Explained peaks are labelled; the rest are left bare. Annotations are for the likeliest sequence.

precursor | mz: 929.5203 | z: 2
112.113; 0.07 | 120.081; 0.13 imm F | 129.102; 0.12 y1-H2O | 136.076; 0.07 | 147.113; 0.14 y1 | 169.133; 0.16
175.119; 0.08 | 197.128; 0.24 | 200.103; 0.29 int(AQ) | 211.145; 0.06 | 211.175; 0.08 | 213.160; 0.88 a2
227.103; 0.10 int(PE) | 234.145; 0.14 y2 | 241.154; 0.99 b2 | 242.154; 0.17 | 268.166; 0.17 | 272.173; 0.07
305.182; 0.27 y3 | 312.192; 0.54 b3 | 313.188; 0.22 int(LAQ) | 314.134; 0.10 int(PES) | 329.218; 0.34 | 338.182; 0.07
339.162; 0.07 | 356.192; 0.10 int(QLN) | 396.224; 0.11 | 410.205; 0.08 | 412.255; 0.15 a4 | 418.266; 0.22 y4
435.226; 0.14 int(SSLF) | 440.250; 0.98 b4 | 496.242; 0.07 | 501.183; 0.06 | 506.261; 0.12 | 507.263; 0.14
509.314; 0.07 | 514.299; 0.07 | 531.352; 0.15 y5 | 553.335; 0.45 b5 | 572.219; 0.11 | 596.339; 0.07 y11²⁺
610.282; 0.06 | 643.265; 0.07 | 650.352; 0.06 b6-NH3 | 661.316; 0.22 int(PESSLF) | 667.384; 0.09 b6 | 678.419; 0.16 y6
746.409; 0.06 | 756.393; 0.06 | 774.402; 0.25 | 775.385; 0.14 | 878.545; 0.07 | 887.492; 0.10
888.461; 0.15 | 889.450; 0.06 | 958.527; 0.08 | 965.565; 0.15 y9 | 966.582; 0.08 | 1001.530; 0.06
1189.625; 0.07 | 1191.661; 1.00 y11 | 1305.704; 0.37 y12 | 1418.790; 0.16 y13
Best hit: [+26.0157]-TLAQLNPESSLFIIASK
Probability correct: 85%
Runners-up: none in contention
PTMs: an acetaldehyde adduct on the N-terminus
Mass error: +0.7 ppm
Intensity explained: 69%
Bonds covered: 12 of 16
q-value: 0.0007
From protein: Glucose-6-phosphate isomerase (GPI, P06744)
Protein positions: 195-211
Neutral mass: 1857.026 Da

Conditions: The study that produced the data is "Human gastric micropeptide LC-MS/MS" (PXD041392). Origin (species): Homo sapiens. Conditions of this sample: extract: 3-10 kDa ultrafiltration fraction. Protease used: trypsin. Fragmentation was carried out by HCD, with Orbitrap Fusion Lumos as the instrument.